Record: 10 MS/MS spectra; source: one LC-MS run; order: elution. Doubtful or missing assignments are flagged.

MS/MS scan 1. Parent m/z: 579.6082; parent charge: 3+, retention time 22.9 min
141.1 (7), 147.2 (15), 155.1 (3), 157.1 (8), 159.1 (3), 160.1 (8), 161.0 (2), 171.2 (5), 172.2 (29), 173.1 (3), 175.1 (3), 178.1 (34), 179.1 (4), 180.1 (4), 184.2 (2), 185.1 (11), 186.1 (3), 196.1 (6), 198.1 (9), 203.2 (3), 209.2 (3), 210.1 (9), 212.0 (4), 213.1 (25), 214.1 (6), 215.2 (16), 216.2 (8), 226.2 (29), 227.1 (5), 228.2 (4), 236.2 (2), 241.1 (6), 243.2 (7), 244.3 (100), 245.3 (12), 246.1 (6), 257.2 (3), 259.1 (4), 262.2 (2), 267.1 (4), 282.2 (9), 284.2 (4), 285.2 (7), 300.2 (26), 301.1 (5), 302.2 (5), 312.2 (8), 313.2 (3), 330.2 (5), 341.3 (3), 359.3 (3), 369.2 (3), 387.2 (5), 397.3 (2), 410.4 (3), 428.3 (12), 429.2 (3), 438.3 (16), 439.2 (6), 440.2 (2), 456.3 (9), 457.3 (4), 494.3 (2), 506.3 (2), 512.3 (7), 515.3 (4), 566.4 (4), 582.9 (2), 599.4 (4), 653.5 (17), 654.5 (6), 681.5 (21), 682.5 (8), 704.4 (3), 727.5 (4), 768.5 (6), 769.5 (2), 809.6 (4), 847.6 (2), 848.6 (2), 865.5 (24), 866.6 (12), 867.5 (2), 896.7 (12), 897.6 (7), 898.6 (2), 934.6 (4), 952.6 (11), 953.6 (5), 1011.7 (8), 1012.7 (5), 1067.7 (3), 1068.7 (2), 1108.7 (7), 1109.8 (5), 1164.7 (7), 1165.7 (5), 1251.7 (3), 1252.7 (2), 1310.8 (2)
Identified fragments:
  147.2 y1 +K
  244.3 y2 +P
  359.3 y3 +D
  456.3 y4 +P
  681.5 y6 +PQ
  809.6 y7 +K
  896.7 y8 +S
  1011.7 y9 +N[+0.9840]
  506.3 y9(2+)
  1108.7 y10 +P
  1310.8 y12 +DS
  704.4 y13(2+) +P
  172.2 b3 +GGG
  243.2 b4 +A
  330.2 b5 +S
  226.2 y2-18
  438.3 y4-18
  566.4 y5-18
  312.2 b5-18
  215.2 a4
  439.2 y4-18 isotope
  457.3 y4 isotope
  682.5 y6 isotope
  897.6 y8 isotope
  1012.7 y9 isotope
  1109.8 y10 isotope
Matches:
* GGGASPDSPN[+0.9840]SKPQPDPK: 95%
Explained intensity: 42%
Bonds covered: 13 of 17

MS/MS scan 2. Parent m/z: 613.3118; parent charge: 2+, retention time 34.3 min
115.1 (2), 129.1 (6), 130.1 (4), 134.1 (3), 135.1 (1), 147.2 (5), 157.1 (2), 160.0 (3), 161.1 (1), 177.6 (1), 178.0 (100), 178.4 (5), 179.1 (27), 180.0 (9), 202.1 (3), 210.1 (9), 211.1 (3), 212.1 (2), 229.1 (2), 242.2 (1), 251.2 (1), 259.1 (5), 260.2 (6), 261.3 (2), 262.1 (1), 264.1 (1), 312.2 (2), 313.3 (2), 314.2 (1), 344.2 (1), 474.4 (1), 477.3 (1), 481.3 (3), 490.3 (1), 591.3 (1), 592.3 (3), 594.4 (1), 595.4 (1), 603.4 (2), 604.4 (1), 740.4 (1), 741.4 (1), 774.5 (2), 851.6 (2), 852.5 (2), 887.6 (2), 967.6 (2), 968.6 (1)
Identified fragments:
  147.2 y1 +K
  260.2 y2 +L
  603.4 y5 +LDD
  202.1 b2 +SN
  259.1 b3 +G
  129.1 y1-18
Matches:
* SNGVQHLDDLK: 90%
Explained intensity: 11%
Bonds covered: 5 of 10
Peptide ends: one end was not made by the enzyme

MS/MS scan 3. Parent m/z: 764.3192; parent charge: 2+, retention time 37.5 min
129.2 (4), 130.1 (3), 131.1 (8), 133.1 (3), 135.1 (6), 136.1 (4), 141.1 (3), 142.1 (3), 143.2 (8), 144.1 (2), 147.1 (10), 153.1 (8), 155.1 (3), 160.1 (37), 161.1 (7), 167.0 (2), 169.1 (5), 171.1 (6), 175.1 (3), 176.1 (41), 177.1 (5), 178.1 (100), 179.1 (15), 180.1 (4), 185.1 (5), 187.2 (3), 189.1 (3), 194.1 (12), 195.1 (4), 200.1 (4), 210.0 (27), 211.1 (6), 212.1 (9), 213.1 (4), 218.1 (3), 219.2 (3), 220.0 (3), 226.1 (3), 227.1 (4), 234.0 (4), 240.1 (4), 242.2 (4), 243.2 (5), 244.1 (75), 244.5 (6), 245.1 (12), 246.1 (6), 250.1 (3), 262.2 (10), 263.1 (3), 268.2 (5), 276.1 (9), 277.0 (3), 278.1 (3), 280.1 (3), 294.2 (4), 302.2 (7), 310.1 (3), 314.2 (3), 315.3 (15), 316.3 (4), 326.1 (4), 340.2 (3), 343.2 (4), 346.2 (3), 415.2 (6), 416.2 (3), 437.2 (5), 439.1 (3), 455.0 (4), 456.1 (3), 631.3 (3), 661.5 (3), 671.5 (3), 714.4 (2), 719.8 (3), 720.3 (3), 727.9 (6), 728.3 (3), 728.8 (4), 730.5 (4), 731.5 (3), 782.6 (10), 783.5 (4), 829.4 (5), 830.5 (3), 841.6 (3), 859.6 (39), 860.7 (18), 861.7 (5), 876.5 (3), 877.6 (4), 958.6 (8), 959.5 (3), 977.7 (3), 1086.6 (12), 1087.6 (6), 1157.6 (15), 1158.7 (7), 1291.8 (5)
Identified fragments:
  829.4 y6
  958.6 y7 +E
  1086.6 y9 +GA
  1157.6 y10 +A
  129.2 b2 +AG
  859.6 b9
  841.6 b9-18
  830.5 y6 isotope
  860.7 b9 isotope
  959.5 y7 isotope
  1087.6 y9 isotope
  1158.7 y10 isotope
Matches:
* AGLEAGAEC[+57.0215]YC[+57.0215]GNR: 60%

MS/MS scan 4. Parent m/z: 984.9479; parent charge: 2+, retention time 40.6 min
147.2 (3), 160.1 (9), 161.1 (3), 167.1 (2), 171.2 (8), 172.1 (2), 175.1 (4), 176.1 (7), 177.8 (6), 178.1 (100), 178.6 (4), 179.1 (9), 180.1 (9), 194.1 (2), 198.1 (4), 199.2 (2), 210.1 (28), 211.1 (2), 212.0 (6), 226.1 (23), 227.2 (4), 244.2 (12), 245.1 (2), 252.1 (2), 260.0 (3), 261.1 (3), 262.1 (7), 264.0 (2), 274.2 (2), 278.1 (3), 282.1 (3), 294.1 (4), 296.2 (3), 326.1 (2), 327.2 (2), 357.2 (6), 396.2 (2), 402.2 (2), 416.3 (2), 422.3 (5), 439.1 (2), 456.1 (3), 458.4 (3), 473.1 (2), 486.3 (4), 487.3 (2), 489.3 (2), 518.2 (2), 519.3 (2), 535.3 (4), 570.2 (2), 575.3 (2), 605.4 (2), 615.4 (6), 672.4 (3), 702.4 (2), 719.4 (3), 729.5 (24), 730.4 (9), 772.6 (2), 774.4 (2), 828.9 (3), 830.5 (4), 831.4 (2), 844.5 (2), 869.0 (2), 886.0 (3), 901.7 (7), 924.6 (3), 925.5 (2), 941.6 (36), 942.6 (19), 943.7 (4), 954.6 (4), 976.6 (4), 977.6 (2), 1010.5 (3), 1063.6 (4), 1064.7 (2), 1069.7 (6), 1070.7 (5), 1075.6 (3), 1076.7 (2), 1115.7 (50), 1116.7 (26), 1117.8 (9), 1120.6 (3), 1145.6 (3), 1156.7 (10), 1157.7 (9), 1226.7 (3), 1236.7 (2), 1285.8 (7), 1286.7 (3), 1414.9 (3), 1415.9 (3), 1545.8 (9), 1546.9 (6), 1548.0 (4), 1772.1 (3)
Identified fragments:
  175.1 y1 +R
  422.3 y3 +C[+57.0215]S
  672.4 y5 +HL
  729.5 y6 +G
  844.5 y7 +D
  941.6 y8 +P
  1069.7 y9 +Q
  1156.7 y10 +S
  1285.8 y11 +E
  1414.9 y12 +E
  1545.8 y13 +M
  244.2 y2-18
  924.6 y8-17
  1010.5 b9-18
  171.2 a2
  730.4 y6 isotope
  925.5 y8-17 isotope
  942.6 y8 isotope
  1070.7 y9 isotope
  1157.7 y10 isotope
  1286.7 y11 isotope
  1546.9 y13 isotope
Matches:
* VVPQMEESQPDGHLC[+57.0215]SR: 99%
Explained intensity: 29%
Bonds covered: 11 of 16
Peptide ends: one end was not made by the enzyme

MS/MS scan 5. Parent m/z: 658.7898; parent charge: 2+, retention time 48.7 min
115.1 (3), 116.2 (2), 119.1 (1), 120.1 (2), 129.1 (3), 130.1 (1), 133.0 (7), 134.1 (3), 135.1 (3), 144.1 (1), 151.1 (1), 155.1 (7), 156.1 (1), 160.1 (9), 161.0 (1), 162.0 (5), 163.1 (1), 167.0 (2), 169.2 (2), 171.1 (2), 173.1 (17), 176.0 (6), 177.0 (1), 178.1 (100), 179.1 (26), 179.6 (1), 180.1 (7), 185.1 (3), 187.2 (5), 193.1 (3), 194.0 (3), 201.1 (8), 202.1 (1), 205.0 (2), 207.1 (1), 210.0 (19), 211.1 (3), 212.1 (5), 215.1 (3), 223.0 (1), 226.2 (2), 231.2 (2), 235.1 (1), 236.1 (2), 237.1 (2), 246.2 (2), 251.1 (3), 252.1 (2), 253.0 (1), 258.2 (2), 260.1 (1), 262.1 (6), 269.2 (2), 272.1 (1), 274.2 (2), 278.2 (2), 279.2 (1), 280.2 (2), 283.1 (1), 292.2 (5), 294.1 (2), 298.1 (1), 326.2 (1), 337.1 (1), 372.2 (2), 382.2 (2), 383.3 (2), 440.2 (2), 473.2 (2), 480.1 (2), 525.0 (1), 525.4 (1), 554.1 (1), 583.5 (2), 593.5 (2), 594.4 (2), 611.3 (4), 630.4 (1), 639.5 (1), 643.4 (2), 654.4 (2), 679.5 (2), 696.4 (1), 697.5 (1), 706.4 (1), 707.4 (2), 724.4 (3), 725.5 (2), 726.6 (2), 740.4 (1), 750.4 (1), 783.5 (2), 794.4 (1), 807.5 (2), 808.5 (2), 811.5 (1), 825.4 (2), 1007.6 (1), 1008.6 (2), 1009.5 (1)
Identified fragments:
  292.2 y2 +LC[+57.0215]
  201.1 b2 +AE
  258.2 b3 +G
  173.1 a2
Matches:
* AEGNGNMHITLC[+57.0215]: 80%

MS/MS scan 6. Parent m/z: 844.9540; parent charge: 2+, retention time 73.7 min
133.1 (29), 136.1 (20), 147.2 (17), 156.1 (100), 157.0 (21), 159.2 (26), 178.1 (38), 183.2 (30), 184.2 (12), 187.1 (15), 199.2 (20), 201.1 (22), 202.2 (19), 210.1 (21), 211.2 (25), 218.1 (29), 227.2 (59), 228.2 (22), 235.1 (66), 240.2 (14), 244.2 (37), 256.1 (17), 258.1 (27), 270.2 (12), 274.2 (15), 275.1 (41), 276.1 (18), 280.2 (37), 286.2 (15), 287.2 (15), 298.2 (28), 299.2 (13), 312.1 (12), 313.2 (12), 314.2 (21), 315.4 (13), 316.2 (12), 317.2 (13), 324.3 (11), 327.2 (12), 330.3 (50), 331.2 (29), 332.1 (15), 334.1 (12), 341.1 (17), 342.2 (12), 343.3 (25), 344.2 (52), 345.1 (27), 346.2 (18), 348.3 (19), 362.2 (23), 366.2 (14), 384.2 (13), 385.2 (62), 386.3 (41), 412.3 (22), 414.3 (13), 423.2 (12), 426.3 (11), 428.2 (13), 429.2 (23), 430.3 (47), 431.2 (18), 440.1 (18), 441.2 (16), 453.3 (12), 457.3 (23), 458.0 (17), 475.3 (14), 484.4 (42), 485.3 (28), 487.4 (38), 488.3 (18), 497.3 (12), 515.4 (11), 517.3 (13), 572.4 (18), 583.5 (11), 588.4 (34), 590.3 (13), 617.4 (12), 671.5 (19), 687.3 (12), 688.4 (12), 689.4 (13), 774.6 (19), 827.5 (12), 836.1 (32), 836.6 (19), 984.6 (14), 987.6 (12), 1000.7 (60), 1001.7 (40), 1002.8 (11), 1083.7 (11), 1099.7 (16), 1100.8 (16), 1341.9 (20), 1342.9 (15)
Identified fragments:
  147.2 y1 +K
  430.3 y3 +PW
  487.4 y4 +G
  588.4 y5 +T
  687.3 y6 +V
  774.6 y7 +S
  1000.7 y9 +PE
  1099.7 y10 +V
  1341.9 y12 +LE
  235.1 b2 +HP
  348.3 b3 +I
  590.3 b5 +LE
  689.4 b6 +V
  412.3 y3-18
  330.3 b3-18
  572.4 b5-18
  984.6 b9-18
  1083.7 b10-18
  671.5 b6-18 or y12(2+)
  836.1 p-18(2+)
  159.2 Imm-W
  431.2 y3 isotope
  1001.7 y9 isotope
  1342.9 y12 isotope
Matches:
* HPILEVPESVTGPWK: 99%
Explained intensity: 28%
Bonds covered: 10 of 14
Peptide ends: one end was not made by the enzyme

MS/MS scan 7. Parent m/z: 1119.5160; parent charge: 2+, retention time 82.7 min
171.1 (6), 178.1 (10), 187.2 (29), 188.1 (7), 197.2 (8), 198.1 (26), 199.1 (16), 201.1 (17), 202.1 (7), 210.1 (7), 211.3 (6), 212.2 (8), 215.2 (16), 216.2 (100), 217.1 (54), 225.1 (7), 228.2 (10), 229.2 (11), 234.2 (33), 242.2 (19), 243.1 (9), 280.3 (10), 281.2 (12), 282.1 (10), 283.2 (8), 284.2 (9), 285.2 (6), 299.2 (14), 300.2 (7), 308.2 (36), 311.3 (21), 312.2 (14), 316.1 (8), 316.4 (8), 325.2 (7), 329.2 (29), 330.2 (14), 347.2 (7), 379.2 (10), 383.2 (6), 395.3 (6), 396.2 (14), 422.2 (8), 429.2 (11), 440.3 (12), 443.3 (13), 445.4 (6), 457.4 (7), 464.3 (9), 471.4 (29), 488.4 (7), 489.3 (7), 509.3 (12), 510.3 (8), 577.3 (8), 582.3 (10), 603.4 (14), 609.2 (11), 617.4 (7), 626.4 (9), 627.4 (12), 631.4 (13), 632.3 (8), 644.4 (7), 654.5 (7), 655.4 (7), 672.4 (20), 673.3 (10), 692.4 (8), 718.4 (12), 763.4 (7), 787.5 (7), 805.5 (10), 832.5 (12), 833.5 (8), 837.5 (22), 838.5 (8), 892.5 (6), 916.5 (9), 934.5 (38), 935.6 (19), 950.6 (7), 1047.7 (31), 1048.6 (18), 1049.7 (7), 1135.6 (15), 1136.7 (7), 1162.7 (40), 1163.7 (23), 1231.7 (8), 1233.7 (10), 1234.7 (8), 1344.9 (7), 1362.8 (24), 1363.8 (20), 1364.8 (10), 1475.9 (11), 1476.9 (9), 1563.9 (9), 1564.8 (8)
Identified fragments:
  234.2 y2 +QS
  347.2 y3 +L
  299.2 b3 +NSP
  396.2 b4 +P
  509.3 b5 +L
  672.4 b6 +Y
  832.5 b7 +C[+57.0215]
  1135.6 b10 +SSE
  1563.9 b14
  329.2 y3-18
  787.5 y7-17
  281.2 b3-18
  379.2 b4-17
  654.5 b6-18
  655.4 b6-17
  1231.7 b11-17
  644.4 a6
  216.2 y2-18 or y4-17(2+)
  673.3 b6 isotope
  833.5 b7 isotope
  1136.7 b10 isotope
  1564.8 b14 isotope
Matches:
* NSPPLYC[+57.0215]SSEIDAEINTLQS: 99%
Explained intensity: 26%
Bonds covered: 9 of 19
Peptide ends: one end was not made by the enzyme

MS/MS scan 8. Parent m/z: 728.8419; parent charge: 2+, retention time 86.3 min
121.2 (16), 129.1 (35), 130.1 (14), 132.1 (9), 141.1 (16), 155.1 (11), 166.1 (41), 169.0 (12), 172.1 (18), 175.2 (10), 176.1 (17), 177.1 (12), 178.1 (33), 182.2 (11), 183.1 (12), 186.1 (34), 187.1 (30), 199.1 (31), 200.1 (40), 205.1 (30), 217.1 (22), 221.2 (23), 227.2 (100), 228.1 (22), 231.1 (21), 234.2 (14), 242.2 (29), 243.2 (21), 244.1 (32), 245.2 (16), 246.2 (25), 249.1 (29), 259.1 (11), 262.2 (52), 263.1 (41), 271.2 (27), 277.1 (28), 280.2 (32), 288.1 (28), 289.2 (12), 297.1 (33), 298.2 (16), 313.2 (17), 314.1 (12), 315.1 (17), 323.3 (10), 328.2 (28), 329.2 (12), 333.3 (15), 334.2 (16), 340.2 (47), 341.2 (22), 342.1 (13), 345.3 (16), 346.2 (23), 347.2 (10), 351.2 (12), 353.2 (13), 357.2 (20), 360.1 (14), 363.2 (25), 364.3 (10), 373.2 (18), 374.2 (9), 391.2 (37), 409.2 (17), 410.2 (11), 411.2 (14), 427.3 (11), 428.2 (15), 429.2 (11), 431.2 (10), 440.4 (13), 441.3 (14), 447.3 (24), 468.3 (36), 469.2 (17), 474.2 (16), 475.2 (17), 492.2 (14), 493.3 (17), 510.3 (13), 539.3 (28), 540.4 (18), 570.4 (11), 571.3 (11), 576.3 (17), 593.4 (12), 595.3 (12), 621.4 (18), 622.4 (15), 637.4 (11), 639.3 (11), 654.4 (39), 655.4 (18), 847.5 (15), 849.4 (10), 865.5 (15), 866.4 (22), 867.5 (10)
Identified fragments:
  166.1 y1 +F
  280.2 y2 +N
  351.2 y3 +A
  205.1 b2 +FG
  262.2 b3 +G
  391.2 b4 +E
  639.3 b6 +FT
  865.5 b8 +PE
  334.2 y3-17
  244.1 b3-18
  373.2 b4-18
  234.2 a3
  363.2 a4
  510.3 a5
Matches:
* FGGEFTPELQANF: 98%
Explained intensity: 17%
Bonds covered: 8 of 12
Peptide ends: one end was not made by the enzyme

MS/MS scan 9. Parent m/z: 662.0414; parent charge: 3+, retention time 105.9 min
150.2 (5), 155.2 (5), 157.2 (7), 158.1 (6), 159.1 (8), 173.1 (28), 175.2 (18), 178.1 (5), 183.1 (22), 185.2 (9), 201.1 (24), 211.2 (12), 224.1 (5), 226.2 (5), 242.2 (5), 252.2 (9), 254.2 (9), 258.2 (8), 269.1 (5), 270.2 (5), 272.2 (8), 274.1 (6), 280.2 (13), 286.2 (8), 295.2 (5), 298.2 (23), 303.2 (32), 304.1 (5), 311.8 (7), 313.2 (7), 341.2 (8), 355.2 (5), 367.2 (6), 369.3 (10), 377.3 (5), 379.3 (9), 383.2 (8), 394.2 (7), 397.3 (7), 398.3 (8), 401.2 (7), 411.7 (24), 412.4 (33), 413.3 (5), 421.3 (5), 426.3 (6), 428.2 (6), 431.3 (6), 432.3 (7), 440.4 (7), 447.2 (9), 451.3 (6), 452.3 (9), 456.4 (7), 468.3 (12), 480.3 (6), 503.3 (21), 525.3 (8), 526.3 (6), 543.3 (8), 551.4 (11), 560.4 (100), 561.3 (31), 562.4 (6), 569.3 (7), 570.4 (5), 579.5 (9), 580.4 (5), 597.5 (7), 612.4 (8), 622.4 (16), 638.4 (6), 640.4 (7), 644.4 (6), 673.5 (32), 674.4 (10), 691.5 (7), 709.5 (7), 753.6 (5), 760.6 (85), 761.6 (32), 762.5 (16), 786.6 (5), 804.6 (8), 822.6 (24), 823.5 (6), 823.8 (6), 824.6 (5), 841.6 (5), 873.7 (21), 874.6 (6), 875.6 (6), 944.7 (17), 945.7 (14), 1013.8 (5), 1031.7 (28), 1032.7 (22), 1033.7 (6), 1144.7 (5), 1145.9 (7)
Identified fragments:
  175.2 y1 +R
  303.2 y2 +Q
  432.3 y3 +E
  503.3 y4 +A
  252.2 y4(2+)
  560.4 y5 +G
  673.5 y6 +L
  760.6 y7 +S
  873.7 y8 +L
  944.7 y9 +A
  1031.7 y10 +S
  1144.7 y11 +L
  201.1 b2 +LS
  298.2 b3 +P
  597.5 b6 +LSV
  183.1 b2-18
  280.2 b3-18
  579.5 b6-18
  822.6 b9-18
  173.1 a2
  561.3 y5 isotope
  674.4 y6 isotope
  761.6 y7 isotope
  823.5 b9-18 isotope
  874.6 y8 isotope
  1032.7 y10 isotope
Matches:
* LSPLSVATALSALSLGAEQR: 99%
Explained intensity: 53%
Bonds covered: 14 of 19
Peptide ends: one end was not made by the enzyme

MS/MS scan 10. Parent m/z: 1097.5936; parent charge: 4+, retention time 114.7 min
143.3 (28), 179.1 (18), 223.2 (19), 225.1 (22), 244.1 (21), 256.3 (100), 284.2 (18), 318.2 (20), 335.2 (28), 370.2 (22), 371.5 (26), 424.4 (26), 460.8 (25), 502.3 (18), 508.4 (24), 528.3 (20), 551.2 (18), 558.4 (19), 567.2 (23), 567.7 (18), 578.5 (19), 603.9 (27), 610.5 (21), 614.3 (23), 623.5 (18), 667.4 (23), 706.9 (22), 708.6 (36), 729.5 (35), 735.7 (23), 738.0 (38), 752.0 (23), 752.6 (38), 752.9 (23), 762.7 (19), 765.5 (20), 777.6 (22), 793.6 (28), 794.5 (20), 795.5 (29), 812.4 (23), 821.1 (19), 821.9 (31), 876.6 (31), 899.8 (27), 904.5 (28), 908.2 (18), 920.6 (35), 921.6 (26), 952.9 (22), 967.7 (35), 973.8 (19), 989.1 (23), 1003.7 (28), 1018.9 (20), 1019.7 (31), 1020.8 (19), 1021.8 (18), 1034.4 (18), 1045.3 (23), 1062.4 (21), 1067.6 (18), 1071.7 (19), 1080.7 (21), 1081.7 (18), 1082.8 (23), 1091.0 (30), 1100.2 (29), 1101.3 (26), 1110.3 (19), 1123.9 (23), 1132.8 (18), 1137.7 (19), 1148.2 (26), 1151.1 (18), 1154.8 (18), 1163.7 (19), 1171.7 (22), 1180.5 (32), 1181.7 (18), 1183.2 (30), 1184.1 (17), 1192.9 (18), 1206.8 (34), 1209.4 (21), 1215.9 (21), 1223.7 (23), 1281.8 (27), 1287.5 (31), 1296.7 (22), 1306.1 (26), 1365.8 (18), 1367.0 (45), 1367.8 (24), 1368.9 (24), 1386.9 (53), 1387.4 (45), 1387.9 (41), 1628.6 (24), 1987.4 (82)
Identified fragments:
  335.2 y3 +TSK
  735.7 y7
  1019.7 y10 +ANV
  1132.8 y11 +L
  567.2 y11(2+)
  1223.7 y23(2+)
  1386.9 y26(2+) +PND
  284.2 b2 +[+57.0215]-LL
  371.5 b3 +S
  508.4 b4 +H
  708.6 b6 +SL
  821.9 b7 +L
  920.6 b8 +V
  460.8 b8(2+)
  1365.8 b12
  752.0 b13(2+) +H
  1045.3 b18(2+)
  1628.6 b29(2+)
  1123.9 b30(3+) +L
  318.2 y3-17
  1003.7 b9-18
  143.3 a1
  256.3 a2
  793.6 a7
  921.6 b8 isotope
  1020.8 y10 isotope
Matches:
* [+57.0215]-LLSHSLLVTLAC[+57.0215]HLPNDFTPAVHASLDKFLANVSTVLTSK: 30%
* LLSH[+57.0215]SLLVTLAC[+57.0215]HLPNDFTPAVHASLDKFLANVSTVLTSK: 5%
The peaks do not settle the modification site.

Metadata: The sample was digested using trypsin. Fragmentation by HCD. MS2 resolution: low (0.5 m/z tolerance).